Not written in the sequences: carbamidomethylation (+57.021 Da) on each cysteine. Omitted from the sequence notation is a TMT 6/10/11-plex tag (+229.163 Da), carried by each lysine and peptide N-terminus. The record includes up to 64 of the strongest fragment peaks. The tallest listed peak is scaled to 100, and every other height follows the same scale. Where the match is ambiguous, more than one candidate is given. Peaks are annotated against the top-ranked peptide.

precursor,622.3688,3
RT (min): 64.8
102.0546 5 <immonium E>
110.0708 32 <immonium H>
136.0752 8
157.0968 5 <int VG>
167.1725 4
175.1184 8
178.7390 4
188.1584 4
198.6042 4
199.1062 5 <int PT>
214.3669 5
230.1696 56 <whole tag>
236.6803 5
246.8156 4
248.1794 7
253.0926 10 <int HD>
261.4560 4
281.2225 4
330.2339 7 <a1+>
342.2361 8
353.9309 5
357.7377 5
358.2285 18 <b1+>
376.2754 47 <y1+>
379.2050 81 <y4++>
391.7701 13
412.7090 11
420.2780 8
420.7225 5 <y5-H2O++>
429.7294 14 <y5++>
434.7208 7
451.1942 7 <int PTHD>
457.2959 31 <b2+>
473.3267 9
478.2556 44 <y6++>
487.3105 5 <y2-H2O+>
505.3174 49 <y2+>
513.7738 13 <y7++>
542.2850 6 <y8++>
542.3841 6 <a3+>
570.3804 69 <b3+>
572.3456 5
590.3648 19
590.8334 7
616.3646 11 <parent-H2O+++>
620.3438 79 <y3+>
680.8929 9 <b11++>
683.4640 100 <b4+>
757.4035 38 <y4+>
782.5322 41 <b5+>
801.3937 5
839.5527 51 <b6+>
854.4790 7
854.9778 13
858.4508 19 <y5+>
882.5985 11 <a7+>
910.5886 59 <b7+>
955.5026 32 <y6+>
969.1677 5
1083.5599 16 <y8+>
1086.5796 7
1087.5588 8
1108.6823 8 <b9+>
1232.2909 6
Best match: QVLLVGAPTHDEK (high)
PTMs: only the fixed ones
Chemical formula: C78[13C]8H143N19[15N]2O24
Error: +1.2 ppm
Source protein: Phosphatidylinositol-glycan-specific phospholipase D (GPLD1, A0ABI7ZE68)
Taxon: Felis catus
Stretches of unproven order: none

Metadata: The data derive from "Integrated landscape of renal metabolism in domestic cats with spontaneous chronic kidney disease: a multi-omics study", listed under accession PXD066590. organism=Felis catus. Sample details: material: kidney cortex. The sample was digested using trypsin. Instrument used: Orbitrap Fusion Lumos.